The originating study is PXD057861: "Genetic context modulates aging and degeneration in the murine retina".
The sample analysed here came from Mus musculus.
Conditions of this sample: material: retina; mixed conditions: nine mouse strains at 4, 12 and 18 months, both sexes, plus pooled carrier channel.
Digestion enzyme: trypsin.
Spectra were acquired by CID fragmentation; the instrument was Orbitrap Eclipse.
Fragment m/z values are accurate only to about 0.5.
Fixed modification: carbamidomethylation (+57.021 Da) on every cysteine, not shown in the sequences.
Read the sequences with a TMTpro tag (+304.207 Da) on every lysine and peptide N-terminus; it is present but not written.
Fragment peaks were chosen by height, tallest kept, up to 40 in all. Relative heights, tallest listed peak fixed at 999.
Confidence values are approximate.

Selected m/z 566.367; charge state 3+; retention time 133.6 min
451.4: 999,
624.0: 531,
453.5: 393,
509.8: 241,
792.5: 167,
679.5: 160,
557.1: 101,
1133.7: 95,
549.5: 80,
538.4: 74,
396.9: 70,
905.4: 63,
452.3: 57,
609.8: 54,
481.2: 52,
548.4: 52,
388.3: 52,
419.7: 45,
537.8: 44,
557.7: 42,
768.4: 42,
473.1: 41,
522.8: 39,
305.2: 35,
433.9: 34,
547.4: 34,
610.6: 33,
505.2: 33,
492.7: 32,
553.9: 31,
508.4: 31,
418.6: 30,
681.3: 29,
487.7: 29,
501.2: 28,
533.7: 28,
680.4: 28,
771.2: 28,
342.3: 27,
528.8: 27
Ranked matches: {"IFGGLILDIK": "moderate", "LFGGLILDIK": "very low"}
Precursor neutral mass: 1696.079 Da
Assignments (top candidate):
y1 451.4
b9++ 624.0
y5++ or b6++ 453.5
b7++ or y6++ 509.8
y4 or b5 792.5
y3 or b4 679.5
b8 1133.7
y7++ 538.4
y1 M+1 452.3